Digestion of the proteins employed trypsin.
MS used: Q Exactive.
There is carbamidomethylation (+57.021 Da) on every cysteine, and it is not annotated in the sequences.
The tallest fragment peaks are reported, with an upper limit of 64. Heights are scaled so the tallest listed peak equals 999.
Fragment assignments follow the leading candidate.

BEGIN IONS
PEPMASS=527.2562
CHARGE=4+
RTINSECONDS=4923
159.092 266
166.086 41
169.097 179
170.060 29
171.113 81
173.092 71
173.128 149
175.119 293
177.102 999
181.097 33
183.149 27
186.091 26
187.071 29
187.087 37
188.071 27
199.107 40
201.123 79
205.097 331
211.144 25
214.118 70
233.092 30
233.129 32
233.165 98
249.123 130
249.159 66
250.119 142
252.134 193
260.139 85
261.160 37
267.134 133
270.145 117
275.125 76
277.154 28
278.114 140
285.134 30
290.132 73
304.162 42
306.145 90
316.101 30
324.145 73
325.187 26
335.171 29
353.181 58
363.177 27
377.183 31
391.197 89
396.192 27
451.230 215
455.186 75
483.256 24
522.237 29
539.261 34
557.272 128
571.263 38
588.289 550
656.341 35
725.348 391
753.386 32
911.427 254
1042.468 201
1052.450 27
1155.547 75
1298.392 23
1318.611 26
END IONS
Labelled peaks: 175.119 y1 | 304.162 y2 | 451.230 y3 | 588.289 y4 | 725.348 y5 | 363.177 y5^2+ | 911.427 y6 | 1042.468 y7 | 1155.547 y8 | 1318.611 y9 | 205.097 b2 | 306.145 b3 | 571.263 y4-17 | 187.087 b2-18 | 557.272 b6-18 | 656.341 b7-18 | 177.102 a2 | 169.097 internal PA | 171.113 internal TP-28 | 173.092 internal AT | 173.128 internal TV-28 | 181.097 internal TP-18 | 199.107 internal TP | 201.123 internal TV | 214.118 internal VN | 249.123 internal FT | 249.159 internal YL-28 | 250.119 internal NY-28 | 252.134 internal TPA-18 | 270.145 internal TPA | 275.125 internal HH | 277.154 internal YL | 278.114 internal NY | 285.134 internal HF | 324.145 internal WH | 377.183 internal VNY | 391.197 internal NYL | 455.186 internal MWH | 483.256 internal PATVN | 522.237 internal NYLM | 159.092 immonium W
ID: GFTPATVNYLMWHHFER
How sure: secure, 99%
Elemental formula: C99H136N26O24S
Mass error: +0.7 ppm
Bonds covered: 11 of 16
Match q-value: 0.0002